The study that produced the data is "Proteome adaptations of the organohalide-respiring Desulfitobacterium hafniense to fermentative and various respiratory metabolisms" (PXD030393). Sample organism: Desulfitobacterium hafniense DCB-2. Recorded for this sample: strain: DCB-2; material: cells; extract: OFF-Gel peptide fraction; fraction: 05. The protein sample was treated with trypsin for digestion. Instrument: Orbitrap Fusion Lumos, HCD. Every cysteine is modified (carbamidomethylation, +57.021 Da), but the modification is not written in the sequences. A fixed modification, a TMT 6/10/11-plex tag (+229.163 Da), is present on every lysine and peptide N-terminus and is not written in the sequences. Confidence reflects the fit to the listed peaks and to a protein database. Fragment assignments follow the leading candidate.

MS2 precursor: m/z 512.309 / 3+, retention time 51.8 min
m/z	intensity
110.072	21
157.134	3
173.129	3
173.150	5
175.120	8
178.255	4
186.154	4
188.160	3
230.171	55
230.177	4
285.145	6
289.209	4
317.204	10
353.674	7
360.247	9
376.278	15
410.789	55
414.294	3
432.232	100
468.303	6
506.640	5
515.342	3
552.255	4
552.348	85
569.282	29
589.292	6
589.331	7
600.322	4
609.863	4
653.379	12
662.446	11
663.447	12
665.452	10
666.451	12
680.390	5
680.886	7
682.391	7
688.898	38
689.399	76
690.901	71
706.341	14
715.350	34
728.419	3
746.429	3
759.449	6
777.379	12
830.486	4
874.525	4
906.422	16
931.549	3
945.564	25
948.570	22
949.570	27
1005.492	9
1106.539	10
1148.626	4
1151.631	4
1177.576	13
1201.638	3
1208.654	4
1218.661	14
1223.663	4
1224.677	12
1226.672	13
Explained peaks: 230.171: tag ion, 289.209: a1, 317.204: b1, 376.278: y1, 410.789: y3^2, 432.232: b2, 468.303: y4^2, 552.348: y6^2, 600.322: b4, 609.863: y7^2, 715.350: b5, 728.419: PADSK internal
Potential peptides:
* SDPADSKK	95%
PTMs: only the fixed ones; Theoretical neutral mass: 1533.8971 Da; Bond coverage: 5 of 7; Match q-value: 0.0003; Protein: Putative cell wall binding repeat 2-containing protein (Dhaf_4483, B8FWI6); Protein positions: 577-584; Protein's organism: Desulfitobacterium hafniense; Stretches of unproven order: P3-A4, S6-K7